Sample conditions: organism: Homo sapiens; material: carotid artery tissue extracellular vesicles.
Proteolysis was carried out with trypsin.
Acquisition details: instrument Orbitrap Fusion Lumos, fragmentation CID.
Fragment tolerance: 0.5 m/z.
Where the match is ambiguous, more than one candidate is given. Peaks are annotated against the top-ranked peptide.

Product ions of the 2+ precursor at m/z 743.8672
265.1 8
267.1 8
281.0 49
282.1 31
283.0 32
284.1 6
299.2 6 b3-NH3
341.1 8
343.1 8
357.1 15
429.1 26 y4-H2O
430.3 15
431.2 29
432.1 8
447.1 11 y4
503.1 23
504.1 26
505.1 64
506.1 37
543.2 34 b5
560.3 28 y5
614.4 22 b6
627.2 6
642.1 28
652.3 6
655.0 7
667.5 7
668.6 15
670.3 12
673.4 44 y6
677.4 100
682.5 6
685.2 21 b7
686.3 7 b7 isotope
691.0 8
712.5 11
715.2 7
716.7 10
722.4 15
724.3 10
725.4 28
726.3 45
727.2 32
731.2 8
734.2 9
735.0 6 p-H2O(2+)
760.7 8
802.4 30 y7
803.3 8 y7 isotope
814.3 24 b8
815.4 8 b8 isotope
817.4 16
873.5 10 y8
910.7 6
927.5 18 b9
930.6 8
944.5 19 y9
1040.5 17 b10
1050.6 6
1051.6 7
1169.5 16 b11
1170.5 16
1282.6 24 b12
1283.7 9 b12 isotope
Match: EDAQVAAEILEIAD
Estimated probability: 0.99
Modifications: none
Elemental formula: C63H103N15O26
Intensity explained: 32%
Protein match: Annexin A6 (ANXA6, P08133)